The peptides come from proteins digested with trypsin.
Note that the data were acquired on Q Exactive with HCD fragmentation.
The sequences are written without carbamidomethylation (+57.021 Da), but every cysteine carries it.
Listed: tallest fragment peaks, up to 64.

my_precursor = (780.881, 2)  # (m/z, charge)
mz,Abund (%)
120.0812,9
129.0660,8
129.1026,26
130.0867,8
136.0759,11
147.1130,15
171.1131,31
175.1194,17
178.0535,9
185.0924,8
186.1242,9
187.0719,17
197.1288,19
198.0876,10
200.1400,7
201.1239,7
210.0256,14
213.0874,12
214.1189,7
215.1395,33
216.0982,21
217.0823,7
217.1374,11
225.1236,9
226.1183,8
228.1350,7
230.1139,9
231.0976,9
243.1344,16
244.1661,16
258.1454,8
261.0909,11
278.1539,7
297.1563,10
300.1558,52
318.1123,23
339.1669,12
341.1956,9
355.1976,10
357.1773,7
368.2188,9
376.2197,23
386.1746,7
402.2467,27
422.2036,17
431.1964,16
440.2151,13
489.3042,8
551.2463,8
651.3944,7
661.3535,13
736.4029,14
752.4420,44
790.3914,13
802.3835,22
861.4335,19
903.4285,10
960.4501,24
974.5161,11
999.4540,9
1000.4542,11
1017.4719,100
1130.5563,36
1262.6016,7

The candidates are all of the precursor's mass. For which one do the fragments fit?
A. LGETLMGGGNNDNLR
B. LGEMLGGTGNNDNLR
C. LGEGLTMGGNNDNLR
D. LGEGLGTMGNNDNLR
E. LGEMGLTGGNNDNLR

Best fit: B

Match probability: 99%
Fragment matches:
171.11,b_2
175.12,y_1
198.09,internal GGT-H2O
216.10,internal GGT
228.14,internal LGG
300.16,b_3
318.11,internal GEM
402.25,y_3
431.20,b_4
802.38,y_7
903.43,y_8
960.45,y_9
999.45,y_10-H2O
1000.45,y_10-NH3
1017.47,y_10
1130.56,y_11